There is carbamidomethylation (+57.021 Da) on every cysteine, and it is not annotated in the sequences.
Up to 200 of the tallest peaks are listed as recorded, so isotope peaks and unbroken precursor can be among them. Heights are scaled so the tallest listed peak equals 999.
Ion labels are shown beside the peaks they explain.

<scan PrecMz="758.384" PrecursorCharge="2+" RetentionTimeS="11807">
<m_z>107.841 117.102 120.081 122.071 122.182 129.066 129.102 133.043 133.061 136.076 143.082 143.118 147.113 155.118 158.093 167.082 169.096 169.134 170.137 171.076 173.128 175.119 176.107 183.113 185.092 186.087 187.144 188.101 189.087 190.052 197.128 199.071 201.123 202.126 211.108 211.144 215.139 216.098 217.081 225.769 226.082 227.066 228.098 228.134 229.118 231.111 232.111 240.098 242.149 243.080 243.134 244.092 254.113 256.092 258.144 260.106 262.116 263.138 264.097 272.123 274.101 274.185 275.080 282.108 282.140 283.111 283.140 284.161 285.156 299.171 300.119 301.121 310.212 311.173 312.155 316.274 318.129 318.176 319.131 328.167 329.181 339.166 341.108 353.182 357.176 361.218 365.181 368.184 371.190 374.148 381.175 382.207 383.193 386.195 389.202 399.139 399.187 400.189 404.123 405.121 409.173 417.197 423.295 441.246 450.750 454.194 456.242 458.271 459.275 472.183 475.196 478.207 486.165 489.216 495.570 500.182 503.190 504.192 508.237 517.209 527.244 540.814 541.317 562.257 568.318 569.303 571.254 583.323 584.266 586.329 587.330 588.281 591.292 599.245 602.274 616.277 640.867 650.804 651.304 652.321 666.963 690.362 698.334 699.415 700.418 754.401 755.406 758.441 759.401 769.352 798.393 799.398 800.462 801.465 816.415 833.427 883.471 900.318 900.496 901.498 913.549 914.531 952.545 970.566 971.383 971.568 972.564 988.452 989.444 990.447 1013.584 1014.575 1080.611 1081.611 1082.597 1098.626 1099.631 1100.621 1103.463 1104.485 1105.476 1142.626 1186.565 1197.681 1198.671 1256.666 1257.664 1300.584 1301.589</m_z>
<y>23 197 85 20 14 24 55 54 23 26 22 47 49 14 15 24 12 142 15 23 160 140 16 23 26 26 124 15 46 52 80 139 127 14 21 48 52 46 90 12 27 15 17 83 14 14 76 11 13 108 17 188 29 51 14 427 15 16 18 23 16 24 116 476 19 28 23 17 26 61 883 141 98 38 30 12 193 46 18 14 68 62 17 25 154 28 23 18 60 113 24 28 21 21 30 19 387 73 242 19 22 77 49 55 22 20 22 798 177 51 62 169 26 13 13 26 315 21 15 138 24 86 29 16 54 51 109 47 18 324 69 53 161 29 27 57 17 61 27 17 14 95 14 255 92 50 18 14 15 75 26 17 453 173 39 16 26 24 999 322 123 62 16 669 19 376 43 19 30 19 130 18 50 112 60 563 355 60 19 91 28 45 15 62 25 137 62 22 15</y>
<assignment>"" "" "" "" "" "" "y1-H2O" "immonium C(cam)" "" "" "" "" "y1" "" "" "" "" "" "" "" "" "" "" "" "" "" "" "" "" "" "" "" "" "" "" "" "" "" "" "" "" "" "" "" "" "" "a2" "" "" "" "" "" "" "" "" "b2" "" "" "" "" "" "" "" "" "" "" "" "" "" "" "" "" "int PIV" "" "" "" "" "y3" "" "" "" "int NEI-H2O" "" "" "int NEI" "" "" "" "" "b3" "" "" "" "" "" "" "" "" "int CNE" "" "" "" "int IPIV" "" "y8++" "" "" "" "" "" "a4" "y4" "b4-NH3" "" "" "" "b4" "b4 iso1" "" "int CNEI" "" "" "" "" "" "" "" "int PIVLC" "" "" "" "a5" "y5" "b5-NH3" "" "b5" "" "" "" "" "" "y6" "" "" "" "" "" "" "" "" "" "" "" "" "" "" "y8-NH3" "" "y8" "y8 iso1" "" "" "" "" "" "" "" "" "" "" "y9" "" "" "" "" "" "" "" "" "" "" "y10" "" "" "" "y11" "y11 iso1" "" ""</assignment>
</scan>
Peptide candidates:
- VCNEIPIVLCGNK (confidence 99%)
Calculated mass: 1514.7585 Da | Matched intensity: 27% | Bond coverage: 9 of 12 | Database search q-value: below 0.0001 | Residues whose order the peaks leave open: V1-C2, P6-I7, G11-N12
Likely also present: DTTVQGLTLQPSVR, 2+, precursor 757.91. Ions: y1 = 175.119; b2 = 217.081; y2 = 274.185; b3 = 318.129; y3 = 361.218; b4 = 417.197; y4 = 458.271; y5 = 586.329; b6 = 602.274; y6 = 699.415; y7 = 800.462; y8 = 913.549; y9 = 970.566; y10 = 1098.626

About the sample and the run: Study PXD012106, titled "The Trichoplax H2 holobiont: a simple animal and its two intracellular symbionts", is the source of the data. The material is from Trichoplax sp. H2. Sample conditions: material: whole animals. The proteins underwent trypsin digestion. MS/MS on Q Exactive, fragmentation by HCD.